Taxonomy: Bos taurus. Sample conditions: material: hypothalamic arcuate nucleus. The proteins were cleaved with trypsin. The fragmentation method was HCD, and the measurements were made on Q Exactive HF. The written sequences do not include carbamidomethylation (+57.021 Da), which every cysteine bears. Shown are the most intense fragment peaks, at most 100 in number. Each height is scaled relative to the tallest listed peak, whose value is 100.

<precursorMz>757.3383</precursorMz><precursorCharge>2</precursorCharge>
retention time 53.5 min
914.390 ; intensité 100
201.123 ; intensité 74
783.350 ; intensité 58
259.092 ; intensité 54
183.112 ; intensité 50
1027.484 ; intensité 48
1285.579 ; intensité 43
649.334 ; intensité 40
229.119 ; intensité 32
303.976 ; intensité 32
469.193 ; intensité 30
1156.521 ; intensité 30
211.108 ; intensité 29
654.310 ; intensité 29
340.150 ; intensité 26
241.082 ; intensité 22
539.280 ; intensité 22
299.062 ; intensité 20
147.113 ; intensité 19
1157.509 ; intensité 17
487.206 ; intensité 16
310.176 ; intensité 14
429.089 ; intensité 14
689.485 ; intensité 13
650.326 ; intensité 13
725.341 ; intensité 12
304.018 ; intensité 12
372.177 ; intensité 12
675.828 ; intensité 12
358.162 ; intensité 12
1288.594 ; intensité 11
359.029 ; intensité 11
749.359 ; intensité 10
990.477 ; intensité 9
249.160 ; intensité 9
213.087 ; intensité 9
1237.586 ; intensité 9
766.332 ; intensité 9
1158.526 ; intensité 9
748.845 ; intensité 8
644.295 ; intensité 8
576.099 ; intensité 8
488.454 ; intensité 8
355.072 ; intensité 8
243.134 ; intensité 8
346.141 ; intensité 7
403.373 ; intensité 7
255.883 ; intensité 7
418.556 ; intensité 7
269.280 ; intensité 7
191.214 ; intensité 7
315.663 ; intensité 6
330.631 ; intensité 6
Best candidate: EVEELMEDTQYK
Conf.: firm
Share of listed intensity explained: 63%
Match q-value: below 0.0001
Protein: Dickkopf-related protein 3 (DKK3, F6PSM0)
Location: 162-173
Organism: Bos taurus
Order taken from the database: E1-V2, T9-Q10
Fragment annotation: y1 147.113, a2 201.123, b2-H2O 211.108, b2 229.119, internal EE-H2O 241.082, internal EL 243.134, internal EE 259.092, y2 310.176, b3-H2O 340.150, b3 358.162, internal EEL 372.177, b4-H2O 469.193, b4 487.206, y4 539.280, y5 654.310, y6-NH3 766.332, y6 783.350, y7 914.390, y8 1027.484, y9 1156.521, y10 1285.579